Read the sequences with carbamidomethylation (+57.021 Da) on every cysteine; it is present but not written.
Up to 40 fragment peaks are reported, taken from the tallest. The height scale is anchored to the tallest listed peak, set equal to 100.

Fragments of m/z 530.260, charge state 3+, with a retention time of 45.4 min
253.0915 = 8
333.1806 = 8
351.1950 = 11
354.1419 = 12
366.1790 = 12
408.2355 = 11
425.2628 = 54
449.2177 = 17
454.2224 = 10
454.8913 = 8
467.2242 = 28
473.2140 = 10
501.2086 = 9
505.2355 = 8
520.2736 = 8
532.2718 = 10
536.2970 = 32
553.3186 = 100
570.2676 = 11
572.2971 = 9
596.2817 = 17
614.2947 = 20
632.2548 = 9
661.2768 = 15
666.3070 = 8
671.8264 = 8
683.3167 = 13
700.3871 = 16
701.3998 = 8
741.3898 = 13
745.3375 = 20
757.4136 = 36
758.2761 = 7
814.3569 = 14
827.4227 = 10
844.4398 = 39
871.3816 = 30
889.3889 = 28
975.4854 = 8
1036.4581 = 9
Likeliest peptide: LEHSFMSGFQIHR 0.99
Theoretical neutral mass: 1587.7616 Da
Source protein: Peptidase C51 domain-containing protein (EDS130_LOCUS27561, A0A813ZI83)
Location: 357-369
Interpreted peaks: 553.3186 -> y4+ | 425.2628 -> y3+ | 844.4398 -> y7+ | 757.4136 -> y6+ | 536.2970 -> y4-NH3+ | 871.3816 -> b8-H2O+ | 467.2242 -> b4+ | 889.3889 -> b8+ | 614.2947 -> b5+ | 745.3375 -> b6+ | 449.2177 -> b4-H2O+ | 596.2817 -> b5-H2O+ | 700.3871 -> y5+ | 814.3569 -> b7-H2O+ | 354.1419 -> EHS internal | 408.2355 -> y3-NH3+ | 827.4227 -> y7-NH3+ | 501.2086 -> EHSF internal | 1036.4581 -> b9+ | 975.4854 -> y8+

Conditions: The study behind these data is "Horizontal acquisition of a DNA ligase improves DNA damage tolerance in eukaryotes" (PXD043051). In terms of species, the sample is from Adineta vaga. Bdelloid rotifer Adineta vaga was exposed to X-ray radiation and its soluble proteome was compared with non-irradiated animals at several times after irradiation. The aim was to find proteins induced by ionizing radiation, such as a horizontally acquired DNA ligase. Experimental condition: material: whole animal soluble protein extract. Digestion protease: trypsin. Spectra from timsTOF Pro.